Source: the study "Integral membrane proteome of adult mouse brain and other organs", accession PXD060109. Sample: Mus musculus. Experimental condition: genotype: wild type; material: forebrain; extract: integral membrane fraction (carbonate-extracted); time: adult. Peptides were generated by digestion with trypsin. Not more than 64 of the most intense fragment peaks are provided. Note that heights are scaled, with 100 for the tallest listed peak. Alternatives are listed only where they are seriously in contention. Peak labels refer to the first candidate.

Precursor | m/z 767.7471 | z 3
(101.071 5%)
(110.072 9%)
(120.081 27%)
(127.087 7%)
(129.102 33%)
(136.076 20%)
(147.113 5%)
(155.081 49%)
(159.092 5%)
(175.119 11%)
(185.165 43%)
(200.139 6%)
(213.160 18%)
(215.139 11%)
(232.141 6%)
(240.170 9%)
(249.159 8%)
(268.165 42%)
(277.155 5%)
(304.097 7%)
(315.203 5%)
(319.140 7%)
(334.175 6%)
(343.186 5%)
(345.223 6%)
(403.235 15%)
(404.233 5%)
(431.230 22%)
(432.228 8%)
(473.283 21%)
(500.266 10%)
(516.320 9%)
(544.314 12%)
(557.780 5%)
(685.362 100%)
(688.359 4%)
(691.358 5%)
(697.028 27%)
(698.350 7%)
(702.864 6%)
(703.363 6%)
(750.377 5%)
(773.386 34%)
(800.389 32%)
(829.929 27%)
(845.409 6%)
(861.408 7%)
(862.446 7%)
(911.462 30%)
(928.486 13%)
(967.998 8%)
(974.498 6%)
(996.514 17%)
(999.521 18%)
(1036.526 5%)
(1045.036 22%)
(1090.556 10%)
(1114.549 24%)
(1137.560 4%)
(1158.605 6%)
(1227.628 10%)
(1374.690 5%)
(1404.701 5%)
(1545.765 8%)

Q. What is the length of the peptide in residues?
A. The peptide is 21 residues long.

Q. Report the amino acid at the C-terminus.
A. Arginine (R).

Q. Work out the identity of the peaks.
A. 175.119 y1; 232.141 y2; 345.223 y3; 473.283 y4; 685.362 y6; 343.186 y6(2+); 800.389 y7; 928.486 y8; 999.521 y9; 500.266 y9(2+); 1114.549 y10; 557.780 y10(2+); 1227.628 y11; 1374.690 y12; 1545.765 y14; 773.386 y14(2+); 829.929 y15(2+); 911.462 y16(2+); 967.998 y17(2+); 996.514 y18(2+); 1045.036 y19(2+); 697.028 y19(3+); 213.160 b2; 1036.526 y19-17(2+); 185.165 a2; 127.087 int. PG-28; 155.081 int. PG; 200.139 int. AK; 249.159 int. LY-28; 268.165 int. LPG; 277.155 int. LY; 319.140 int. GNF; 334.175 int. GLY; 431.230 int. PGLY; 432.228 int. LGNF; 544.314 int. PGLYL; 101.071 imm Q; 120.081 imm F; 136.076 imm Y

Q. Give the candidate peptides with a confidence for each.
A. VLPGLYLGNFIDAKDPDQLGR
How sure: 0.99